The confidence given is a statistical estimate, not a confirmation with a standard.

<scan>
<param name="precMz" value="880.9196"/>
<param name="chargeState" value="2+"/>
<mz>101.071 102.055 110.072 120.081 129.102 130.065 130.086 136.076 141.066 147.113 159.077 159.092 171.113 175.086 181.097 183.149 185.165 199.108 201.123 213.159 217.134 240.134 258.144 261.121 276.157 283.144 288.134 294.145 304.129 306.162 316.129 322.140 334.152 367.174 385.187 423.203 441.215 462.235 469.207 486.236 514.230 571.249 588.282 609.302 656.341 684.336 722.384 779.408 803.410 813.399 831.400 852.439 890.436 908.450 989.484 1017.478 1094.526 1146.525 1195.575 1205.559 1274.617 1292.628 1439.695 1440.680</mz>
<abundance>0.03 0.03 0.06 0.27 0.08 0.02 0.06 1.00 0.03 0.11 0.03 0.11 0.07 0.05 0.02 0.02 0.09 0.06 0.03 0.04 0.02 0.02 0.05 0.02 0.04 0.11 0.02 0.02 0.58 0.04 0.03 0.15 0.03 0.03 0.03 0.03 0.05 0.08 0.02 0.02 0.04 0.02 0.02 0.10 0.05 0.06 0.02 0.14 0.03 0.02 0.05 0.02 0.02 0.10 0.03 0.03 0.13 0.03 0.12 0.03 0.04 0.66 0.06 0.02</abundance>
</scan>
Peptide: GTYFPTWEGLFWEK
Confidence in the match: near certain
Formula: C88H113N17O22
Monoisotopic mass: 1759.8246 Da
Precursor error: +0.0 ppm
Intensity explained: 84%
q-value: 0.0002
Assigned peaks:
y1 +K: 147.113
y2 +E: 276.157
y3 +W: 462.235
y4 +F: 609.302
y5 +L: 722.384
y6 +G: 779.408
y7 +E: 908.450
y8 +W: 1094.526
y9 +T: 1195.575
y10 +P: 1292.628
y11 +F: 1439.695
b2 +GT: 159.077
b3 +Y: 322.140
b4 +F: 469.207
y1-H2O: 129.102
y1-NH3: 130.086
y2-H2O: 258.144
y7-H2O: 890.436
y10-H2O: 1274.617
b2-H2O: 141.066
b3-H2O: 304.129
a3: 294.145
a4: 441.215
internal GL: 171.113
internal PT-H2O: 181.097
internal PT: 199.108
internal TW: 288.134
internal FW-CO: 306.162
internal WE: 316.129
internal FW: 334.152
internal PTW-H2O: 367.174
internal PTW: 385.187
internal WEGL: 486.236
internal PTWE: 514.230
internal PTWEG: 571.249
internal PTWEGL: 684.336
immonium E: 102.055
immonium F: 120.081
immonium Y: 136.076
immonium W: 159.092

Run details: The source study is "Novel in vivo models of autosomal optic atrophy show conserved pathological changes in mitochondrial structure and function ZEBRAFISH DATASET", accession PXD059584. Organism(s): Danio rerio. Sample conditions: material: larval heads. The digest was prepared with trypsin. The mass spectrometer was Q Exactive. Fragment peaks have been charge-reduced to 1+ wherever their charge could be determined.